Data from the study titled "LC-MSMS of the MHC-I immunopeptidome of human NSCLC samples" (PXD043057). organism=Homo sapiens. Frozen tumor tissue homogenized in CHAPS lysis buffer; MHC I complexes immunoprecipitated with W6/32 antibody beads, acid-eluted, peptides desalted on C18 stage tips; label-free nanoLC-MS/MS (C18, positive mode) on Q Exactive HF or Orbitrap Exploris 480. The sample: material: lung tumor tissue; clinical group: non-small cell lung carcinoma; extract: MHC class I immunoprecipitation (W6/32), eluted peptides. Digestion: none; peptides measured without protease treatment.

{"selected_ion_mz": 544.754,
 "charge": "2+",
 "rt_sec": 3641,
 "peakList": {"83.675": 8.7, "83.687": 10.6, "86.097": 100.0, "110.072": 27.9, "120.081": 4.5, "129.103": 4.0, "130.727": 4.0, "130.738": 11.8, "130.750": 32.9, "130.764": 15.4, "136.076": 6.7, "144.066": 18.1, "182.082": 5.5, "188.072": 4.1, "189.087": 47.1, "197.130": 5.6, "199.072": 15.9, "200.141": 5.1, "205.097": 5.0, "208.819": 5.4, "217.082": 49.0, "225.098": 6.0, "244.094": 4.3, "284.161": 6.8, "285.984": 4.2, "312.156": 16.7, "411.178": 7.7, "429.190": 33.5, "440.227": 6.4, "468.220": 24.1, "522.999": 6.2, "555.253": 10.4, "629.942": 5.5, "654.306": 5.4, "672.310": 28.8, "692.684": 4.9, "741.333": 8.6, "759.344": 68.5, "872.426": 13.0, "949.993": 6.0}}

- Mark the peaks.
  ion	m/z
y1	205.097
y3	429.190
y6	672.310
y7	759.344
y8	872.426
b2	217.082
y3-H2O	411.178
y6-H2O	654.306
y7-H2O	741.333
b2-H2O	199.072
b3-H2O	312.156
a2	189.087
int. HS	225.098
imm(L/I)	86.097
imm(H)	110.072

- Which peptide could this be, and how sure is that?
  DTLSSGVHSW
Est. probability: 99%